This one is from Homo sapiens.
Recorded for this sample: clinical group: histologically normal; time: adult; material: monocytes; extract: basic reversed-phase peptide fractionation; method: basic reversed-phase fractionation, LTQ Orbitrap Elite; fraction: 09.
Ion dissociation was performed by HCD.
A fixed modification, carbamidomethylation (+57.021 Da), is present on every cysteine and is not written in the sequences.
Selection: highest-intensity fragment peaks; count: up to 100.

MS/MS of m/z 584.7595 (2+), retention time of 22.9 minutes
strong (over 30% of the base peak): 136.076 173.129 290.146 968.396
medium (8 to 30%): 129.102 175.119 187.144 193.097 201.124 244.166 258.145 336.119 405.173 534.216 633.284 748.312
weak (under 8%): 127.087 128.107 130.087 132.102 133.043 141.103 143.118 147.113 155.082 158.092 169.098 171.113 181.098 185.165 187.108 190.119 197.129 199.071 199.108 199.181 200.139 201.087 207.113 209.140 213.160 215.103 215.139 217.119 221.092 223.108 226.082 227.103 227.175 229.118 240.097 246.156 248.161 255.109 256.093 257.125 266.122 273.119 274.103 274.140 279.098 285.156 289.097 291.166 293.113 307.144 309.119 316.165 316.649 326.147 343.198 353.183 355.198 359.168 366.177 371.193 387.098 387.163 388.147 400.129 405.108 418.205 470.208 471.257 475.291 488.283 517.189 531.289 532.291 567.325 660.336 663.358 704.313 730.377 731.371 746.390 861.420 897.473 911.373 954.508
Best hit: SLGYDVEN[Deamidated]DR
Reliability: 0.99
Runners-up: -
Mods: deamidation on N8
Molecular formula: C48H73N13O21
Precursor error: +0.0 ppm
Share of listed intensity explained: 68%
Protein match: Alpha-actinin-4 (ACTN4, O43707)
Protein's organism: Homo sapiens
Order not shown by the fragments: S1-L2
Ions assigned:
m/z 136.076: imm(Y)
m/z 143.118: int LG-CO
m/z 158.092: y1-NH3+
m/z 171.113: int LG
m/z 173.129: a2+
m/z 175.119: y1+
m/z 187.108: int DV-CO
m/z 193.097: int GY-CO
m/z 201.124: b2+
m/z 215.103: int DV
m/z 221.092: int GY
m/z 229.118: int VE
m/z 258.145: b3+
m/z 273.119: y2-NH3+
m/z 279.098: int YD
m/z 290.146: y2+
m/z 336.119: int GYD
m/z 387.163: y3-H2O+
m/z 388.147: y3-NH3+
m/z 405.173: y3+
m/z 517.189: y4-NH3+
m/z 534.216: y4+
m/z 633.284: y5+
m/z 748.312: y6+
m/z 911.373: y7+
m/z 968.396: y8+